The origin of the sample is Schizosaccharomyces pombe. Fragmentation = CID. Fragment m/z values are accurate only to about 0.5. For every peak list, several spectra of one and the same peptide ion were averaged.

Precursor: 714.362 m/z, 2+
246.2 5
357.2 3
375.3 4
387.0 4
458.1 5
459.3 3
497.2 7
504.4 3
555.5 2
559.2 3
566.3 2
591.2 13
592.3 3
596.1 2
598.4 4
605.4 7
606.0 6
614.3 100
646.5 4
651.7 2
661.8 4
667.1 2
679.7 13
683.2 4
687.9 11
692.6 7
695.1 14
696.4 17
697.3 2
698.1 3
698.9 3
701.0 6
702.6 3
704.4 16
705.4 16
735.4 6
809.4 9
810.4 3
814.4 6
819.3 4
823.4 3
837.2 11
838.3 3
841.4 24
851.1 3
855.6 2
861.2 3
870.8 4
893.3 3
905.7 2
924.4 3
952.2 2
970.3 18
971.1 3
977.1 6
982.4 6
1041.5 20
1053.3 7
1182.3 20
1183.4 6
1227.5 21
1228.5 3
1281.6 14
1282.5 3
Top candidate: TVWAEHLSEEVK - 0.99
Modifications: none; Elemental formula: C64H98N16O21; Calculated monoisotopic mass: 1426.7092 Da; Order not fixed by the main ion series: T1-V2
What each peak is:
246.2 5 y2
357.2 3 y3-H2O
375.3 4 y3
387.0 4 b3
458.1 5 b4
459.3 3 ?
497.2 7 ?
504.4 3 ?
555.5 2 ?
559.2 3 a5
566.3 2 ?
591.2 13 y5
592.3 3 y5 isotope
596.1 2 ?
598.4 4 ?
605.4 7 ?
606.0 6 ?
614.3 100 y10++
646.5 4 ?
651.7 2 ?
661.8 4 ?
667.1 2 ?
679.7 13 ?
683.2 4 ?
687.9 11 ?
692.6 7 ?
695.1 14 ?
696.4 17 ?
697.3 2 ?
698.1 3 ?
698.9 3 ?
701.0 6 ?
702.6 3 ?
704.4 16 y6
705.4 16 parent-H2O++
735.4 6 ?
809.4 9 a7
810.4 3 ?
814.4 6 ?
819.3 4 b7-H2O
823.4 3 y7-H2O
837.2 11 b7
838.3 3 b7 isotope
841.4 24 y7
851.1 3 ?
855.6 2 ?
861.2 3 ?
870.8 4 ?
893.3 3 ?
905.7 2 ?
924.4 3 b8
952.2 2 ?
970.3 18 y8
971.1 3 ?
977.1 6 ?
982.4 6 ?
1041.5 20 y9
1053.3 7 b9
1182.3 20 b10
1183.4 6 b10 isotope
1227.5 21 y10
1228.5 3 y10 isotope
1281.6 14 b11
1282.5 3 b11 isotope